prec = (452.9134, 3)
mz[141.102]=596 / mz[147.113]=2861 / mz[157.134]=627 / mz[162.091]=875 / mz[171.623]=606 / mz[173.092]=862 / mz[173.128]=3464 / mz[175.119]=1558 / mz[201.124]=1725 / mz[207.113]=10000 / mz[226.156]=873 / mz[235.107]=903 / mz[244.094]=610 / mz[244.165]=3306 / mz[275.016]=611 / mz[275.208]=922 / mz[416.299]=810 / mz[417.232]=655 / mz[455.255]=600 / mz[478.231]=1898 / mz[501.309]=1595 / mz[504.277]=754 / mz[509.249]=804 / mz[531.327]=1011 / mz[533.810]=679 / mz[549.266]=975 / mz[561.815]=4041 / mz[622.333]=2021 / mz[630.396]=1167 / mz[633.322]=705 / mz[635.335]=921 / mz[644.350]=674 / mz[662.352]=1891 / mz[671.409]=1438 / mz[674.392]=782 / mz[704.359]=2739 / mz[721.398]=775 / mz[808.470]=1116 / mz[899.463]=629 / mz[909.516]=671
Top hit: SFGGVTHGLPEKK - secure
PTMs: none
Formula: C61H97N17O18
Precursor mass error: -1.0 ppm
Explained intensity: 51%
From protein: Very long-chain specific acyl-CoA dehydrogenase, mitochondrial (Acadvl, P50544)
Position in protein: 288-300
Species: Mus musculus
Stretches of unproven order: S1-F2, G3-V5, G8-L9, P10-E11
Interpreted peaks: a2 at 207.113; y11++ at 561.815; VT-CO internal at 173.128; y1 at 147.113; VT internal at 201.124; y4 at 501.309; y6 at 671.409; y7 at 808.470; b6 at 549.266; y2 at 275.208; b2 at 235.107; y8 at 909.516; y8++ at 455.255

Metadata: Sample origin: Mus musculus. Digested with trypsin. Fragmentation was carried out by HCD, with Orbitrap Exploris 480 as the instrument.